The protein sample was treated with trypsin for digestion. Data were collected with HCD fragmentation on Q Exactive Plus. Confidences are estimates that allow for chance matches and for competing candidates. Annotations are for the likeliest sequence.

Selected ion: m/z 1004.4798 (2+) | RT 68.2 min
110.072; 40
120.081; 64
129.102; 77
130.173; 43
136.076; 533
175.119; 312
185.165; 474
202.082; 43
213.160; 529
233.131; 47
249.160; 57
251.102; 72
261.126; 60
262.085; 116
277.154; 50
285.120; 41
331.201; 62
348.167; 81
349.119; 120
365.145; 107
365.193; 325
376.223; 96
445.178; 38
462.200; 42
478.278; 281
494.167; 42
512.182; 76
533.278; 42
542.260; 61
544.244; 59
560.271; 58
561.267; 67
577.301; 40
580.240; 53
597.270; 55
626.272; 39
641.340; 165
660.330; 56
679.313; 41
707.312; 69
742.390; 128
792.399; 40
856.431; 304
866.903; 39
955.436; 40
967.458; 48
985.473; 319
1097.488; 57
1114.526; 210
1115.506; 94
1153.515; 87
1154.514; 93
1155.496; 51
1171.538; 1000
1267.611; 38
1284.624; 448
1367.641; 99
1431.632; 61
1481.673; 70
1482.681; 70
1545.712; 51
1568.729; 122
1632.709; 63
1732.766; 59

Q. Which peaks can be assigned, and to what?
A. 136.076 [imm. Y], 175.119 [y1], 185.165 [a2], 202.082 [SN internal], 213.160 [b2], 233.131 [M(ox)L-CO internal], 249.160 [LY-CO internal], 251.102 [YS internal], 261.126 [M(ox)L internal], 262.085 [NM(ox) internal], 277.154 [LY internal], 348.167 [y2-NH3], 349.119 [SNM(ox) internal], 365.145 [YSN internal], 365.193 [y2], 376.223 [b3], 462.200 [SNM(ox)L internal], 478.278 [y3], 512.182 [YSNM(ox) internal], 560.271 [b5-NH3], 577.301 [b5], 641.340 [y4], 707.312 [b6-NH3], 742.390 [y5], 856.431 [y6], 967.458 [y7-H2O], 985.473 [y7], 1097.488 [y8-NH3], 1114.526 [y8], 1153.515 [y9-H2O], 1154.514 [y9-NH3], 1171.538 [y9], 1284.624 [y10], 1545.712 [y12], 1568.729 [y13-CH4SO]

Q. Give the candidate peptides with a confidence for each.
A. VLYSNM(ox)LGEENTYLW(kyn)R
Probability correct: 90%

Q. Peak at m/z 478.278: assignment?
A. Ion: y3. m/z: 478.278. Corresponds to the last 3 residues (LWR), charge 1+.

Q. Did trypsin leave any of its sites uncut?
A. The peptide contains none.